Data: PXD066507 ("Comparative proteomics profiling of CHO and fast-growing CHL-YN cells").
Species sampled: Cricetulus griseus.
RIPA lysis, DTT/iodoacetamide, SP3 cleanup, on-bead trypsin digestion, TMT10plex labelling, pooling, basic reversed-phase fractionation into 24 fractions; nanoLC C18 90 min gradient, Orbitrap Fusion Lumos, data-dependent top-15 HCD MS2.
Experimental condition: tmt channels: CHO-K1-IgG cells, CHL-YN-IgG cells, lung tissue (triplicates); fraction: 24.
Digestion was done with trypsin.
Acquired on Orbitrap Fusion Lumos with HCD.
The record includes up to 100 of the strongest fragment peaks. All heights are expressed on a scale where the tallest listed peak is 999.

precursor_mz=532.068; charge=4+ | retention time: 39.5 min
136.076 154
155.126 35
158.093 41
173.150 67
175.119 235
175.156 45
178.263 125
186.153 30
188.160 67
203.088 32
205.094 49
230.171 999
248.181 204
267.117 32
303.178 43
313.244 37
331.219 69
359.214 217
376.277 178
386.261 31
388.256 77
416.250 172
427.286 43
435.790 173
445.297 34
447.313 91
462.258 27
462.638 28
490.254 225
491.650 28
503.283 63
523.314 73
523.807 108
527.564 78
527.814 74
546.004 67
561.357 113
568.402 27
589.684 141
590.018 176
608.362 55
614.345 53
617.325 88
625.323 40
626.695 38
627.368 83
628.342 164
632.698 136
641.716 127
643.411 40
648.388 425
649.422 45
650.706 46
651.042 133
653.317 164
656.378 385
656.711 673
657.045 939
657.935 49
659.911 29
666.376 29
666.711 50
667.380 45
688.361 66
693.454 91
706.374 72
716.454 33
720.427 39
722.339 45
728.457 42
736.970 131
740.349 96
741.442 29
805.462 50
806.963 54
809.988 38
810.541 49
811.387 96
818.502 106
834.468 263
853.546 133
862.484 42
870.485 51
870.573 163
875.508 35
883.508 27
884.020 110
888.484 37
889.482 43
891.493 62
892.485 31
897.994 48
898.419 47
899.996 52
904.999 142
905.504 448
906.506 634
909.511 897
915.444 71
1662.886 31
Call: [+229.1629]-EMYSASK[+229.1629]PLK[+229.1629]GAR [0.99]
Molecular formula: C86[13C]12H164N21[15N]3O25S; Monoisotopic mass: 2124.2334 Da; Explained intensity: 37%; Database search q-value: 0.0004
Fragment assignments: [(175.119, "y1"), (303.178, "y3"), (870.573, "y6"), (435.790, "y6(2+)"), (657.935, "y8(2+)"), (693.454, "y9(2+)"), (462.638, "y9(3+)"), (736.970, "y10(2+)"), (491.650, "y10(3+)"), (818.502, "y11(2+)"), (546.004, "y11(3+)"), (884.020, "y12(2+)"), (589.684, "y12(3+)"), (359.214, "b1"), (490.254, "b2"), (653.317, "b3"), (740.349, "b4"), (811.387, "b5"), (898.419, "b6"), (628.342, "b7(2+)"), (608.362, "b10(3+)"), (627.368, "b11(3+)"), (651.042, "b12(3+)"), (158.093, "y1-NH3"), (643.411, "y4-NH3"), (853.546, "y6-NH3"), (649.422, "y8-NH3(2+)"), (728.457, "y10-NH3(2+)"), (809.988, "y11-NH3(2+)"), (875.508, "y12-NH3(2+)"), (722.339, "b4-H2O"), (331.219, "a1"), (462.258, "a2"), (625.323, "a3"), (527.564, "prec-H2O(4+)"), (527.814, "prec-NH3(4+)"), (568.402, "K[+229.1629]PL internal"), (136.076, "imm Y"), (230.171, "intact tag"), (590.018, "y12(3+) isotope")]